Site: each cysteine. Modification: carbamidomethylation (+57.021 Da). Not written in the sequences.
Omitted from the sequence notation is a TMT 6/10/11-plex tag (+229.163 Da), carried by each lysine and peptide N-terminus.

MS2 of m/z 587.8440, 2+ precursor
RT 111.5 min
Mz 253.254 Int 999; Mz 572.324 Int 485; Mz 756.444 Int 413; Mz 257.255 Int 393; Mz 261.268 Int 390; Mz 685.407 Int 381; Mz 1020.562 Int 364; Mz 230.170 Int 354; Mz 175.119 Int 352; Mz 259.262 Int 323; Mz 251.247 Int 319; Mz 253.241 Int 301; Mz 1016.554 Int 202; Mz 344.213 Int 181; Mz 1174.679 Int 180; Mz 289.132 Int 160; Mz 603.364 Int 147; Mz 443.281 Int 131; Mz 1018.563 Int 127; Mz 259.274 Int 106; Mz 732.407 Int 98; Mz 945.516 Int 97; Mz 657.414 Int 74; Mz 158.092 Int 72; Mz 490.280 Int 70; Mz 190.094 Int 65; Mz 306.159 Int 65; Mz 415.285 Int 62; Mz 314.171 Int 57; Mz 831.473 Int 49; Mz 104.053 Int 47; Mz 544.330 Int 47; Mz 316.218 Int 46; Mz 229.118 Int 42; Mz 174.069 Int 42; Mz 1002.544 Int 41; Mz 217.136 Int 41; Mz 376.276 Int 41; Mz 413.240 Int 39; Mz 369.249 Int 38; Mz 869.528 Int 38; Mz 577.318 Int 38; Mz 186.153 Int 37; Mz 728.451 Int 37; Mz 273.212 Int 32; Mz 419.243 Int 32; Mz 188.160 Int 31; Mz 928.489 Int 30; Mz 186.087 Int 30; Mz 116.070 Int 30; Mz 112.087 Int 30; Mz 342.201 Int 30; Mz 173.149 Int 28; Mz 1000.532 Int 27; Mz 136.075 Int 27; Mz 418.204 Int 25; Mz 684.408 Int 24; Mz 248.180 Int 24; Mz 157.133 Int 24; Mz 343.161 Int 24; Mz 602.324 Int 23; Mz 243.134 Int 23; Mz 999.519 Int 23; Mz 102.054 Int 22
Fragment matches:
175.12	y1
306.16	y2
419.24	y3
490.28	y4
603.36	y5
732.41	y6
831.47	y7
344.21	b1
443.28	b2
572.32	b3
685.41	b4
756.44	b5
869.53	b6
158.09	y1-17
289.13	y2-17
316.22	a1
415.29	a2
544.33	a3
657.41	a4
728.45	a5
1174.68	precursor
314.17	internal ELA
342.20	internal VEL
413.24	internal VELA
102.05	Imm-E
104.05	Imm-M
112.09	Imm-R-17
230.17	tag ion
Possible identities:
1. NVELAIMR	near certain, 99%
PTMs: only the fixed ones
Elemental formula: C48[13C]4H92N13[15N]O14S
Mass error: -0.7 ppm
Intensity explained: 45%
Protein match: Proteasome subunit alpha type (MGAL_10B051070, A0A8B6HUT7)
Position in protein: 207-214
Neutral mass: 1173.673 Da
Residues the ladder does not order: none

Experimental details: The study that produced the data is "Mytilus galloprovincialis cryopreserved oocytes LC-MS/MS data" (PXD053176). Sampled organism(s): Mytilus galloprovincialis. Sample details: material: oocytes; multiplexed conditions: seawater control, DMSO 1.5 M, ethylene glycol 1.5 M, each cryoprotectant with flash freezing or monitored slow freezing; fraction: 5. The proteins underwent trypsin digestion. Instrument = LTQ Orbitrap Elite.